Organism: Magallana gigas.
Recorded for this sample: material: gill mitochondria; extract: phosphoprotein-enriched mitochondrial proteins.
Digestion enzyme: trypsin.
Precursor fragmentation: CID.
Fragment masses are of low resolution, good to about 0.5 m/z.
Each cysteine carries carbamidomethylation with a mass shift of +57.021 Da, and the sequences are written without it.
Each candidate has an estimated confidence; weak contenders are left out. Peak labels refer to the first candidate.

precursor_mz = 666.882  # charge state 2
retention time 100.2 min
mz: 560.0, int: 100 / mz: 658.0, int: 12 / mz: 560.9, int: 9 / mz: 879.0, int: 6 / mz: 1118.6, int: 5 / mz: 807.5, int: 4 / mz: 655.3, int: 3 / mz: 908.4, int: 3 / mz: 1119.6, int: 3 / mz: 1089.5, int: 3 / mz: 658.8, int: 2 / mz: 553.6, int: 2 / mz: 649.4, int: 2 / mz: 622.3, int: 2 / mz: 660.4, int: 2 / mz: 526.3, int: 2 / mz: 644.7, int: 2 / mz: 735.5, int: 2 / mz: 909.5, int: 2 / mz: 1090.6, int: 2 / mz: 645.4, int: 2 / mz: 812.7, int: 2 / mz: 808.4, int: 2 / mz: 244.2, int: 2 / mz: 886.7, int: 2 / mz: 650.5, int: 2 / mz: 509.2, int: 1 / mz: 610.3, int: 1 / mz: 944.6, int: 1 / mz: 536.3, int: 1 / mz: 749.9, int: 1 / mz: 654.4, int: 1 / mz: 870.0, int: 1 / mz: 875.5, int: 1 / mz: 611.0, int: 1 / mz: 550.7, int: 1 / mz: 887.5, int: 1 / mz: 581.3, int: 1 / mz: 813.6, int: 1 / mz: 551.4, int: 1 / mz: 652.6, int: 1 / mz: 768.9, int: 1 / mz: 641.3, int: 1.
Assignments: y2 (244.2) | y6 (660.4) | y7 (807.5) | y8 (908.4) | y10 (1118.6) | y10 2+ (560.0) | b10 (1089.5) | b6-H2O (655.3) | precursor-H2O 2+ (658.0) | y7 iso1 (808.4) | y8 iso1 (909.5) | b10 iso1 (1090.6) | y10 iso1 (1119.6)
Peptide call: ITPITFPYGVPK
Confidence in the match: high
Also possible: n/a
Modified residues: none
Elemental formula: C66H101N13O16
Calculated mass: 1331.7489 Da
Intensity explained: 71%
Cleavages seen: 5 of 11
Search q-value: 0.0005
Neutral mass: 1331.749 Da
Stretches of unproven order: I1-T2, P3-I4, P7-V10, P11-K12